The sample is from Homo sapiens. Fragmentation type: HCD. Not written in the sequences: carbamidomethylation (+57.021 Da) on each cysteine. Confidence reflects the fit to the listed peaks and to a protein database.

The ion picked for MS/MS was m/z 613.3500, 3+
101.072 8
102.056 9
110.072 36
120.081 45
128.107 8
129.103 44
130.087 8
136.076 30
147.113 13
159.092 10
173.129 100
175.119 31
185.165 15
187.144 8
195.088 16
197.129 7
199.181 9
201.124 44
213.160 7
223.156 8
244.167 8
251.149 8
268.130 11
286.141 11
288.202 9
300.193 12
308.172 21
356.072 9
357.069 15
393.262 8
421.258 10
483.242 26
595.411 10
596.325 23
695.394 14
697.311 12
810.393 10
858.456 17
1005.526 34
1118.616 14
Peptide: SLVLLGHIFYVLGNHR
Assignment confidence: confident
Modified residues: none
Monoisotopic mass: 1837.0363 Da
Backbone bonds with an ion: 9 of 15
Taxon: Homo sapiens
Measured neutral mass: 1837.028 Da
Order taken from the database: S1-L2, L4-H7, G13-H15
Peak annotations: 173.129 = a2; 120.081 = imm(F); 201.124 = b2; 110.072 = imm(H); 1005.526 = y8; 175.119 = y1; 136.076 = imm(Y); 483.242 = y4; 596.325 = y5; 308.172 = int(LGH); 858.456 = y7; 195.088 = int(GH); 185.165 = int(LV-CO); 1118.616 = y9; 695.394 = y6; 300.193 = b3; 421.258 = int(LLGH); 251.149 = int(HI); 223.156 = int(HI-CO); 213.160 = int(LV)